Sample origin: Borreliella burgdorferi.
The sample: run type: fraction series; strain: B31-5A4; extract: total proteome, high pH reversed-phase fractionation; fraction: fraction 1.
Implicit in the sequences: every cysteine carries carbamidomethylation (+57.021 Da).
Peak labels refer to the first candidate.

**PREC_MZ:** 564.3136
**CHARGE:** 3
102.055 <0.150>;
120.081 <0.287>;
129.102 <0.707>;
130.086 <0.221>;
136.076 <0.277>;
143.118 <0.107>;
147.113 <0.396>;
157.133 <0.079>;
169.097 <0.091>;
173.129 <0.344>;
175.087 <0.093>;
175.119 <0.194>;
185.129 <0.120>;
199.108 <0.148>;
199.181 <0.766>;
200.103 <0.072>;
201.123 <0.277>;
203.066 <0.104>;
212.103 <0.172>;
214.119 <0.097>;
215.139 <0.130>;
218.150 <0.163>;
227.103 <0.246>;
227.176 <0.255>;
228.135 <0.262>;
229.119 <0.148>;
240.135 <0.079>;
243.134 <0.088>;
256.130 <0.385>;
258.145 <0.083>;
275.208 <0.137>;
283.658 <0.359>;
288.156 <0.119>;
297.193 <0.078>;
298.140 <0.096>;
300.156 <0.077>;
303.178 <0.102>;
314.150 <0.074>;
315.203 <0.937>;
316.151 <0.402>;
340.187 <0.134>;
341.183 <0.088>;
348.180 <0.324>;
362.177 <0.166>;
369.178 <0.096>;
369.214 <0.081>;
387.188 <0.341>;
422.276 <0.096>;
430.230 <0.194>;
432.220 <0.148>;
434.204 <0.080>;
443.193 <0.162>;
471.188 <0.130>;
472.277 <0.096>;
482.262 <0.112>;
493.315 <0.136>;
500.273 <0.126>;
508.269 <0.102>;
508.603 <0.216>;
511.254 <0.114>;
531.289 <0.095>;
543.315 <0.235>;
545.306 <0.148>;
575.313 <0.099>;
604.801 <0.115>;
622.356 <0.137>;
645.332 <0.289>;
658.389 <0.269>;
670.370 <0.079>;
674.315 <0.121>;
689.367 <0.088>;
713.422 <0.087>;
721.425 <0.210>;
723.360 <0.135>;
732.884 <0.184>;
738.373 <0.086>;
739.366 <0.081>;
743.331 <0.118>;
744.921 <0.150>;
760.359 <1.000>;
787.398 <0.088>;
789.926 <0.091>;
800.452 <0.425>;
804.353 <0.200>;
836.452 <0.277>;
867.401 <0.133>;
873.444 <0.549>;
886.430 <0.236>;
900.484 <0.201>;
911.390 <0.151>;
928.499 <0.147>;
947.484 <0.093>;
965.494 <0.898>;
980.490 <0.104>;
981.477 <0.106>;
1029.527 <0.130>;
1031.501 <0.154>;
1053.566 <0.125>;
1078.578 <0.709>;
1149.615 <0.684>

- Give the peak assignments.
  - E immonium, 102.055
- F immonium, 120.081
- y1-H2O+, 129.102
- y1-NH3+, 130.086
- y1+, 147.113
- a2+, 199.181
- b2+, 227.176
- y2+, 275.208
- int. LSN(+0.98)-H2O, 298.140
- int. N(+0.98)LA, 300.156
- int. LSN(+0.98), 316.151
- int. SN(+0.98)LA, 387.188
- y3+, 422.276
- y4+, 493.315
- y10++, 575.313
- y5+, 622.356
- y12++, 689.367
- y6+, 721.425
- y13++, 732.884
- y7+, 836.452
- y8-H2O+, 947.484
- y8+, 965.494
- y9+, 1078.578
- y10+, 1149.615

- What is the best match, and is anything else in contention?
  1. ILSN(+0.98)LAIEDVEAFKK	0.99

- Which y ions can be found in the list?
  y1, y2, y3, y4, y5, y6, y7, y8, y9, y10, y12 and y13.

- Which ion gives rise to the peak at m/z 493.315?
  mz=493.315; ion=y4+; description=the last 4 residues (AFKK), charge 1+

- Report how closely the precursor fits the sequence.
  The mass error is 0.0 ppm, as the calculated m/z is 564.3136.

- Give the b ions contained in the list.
  b2.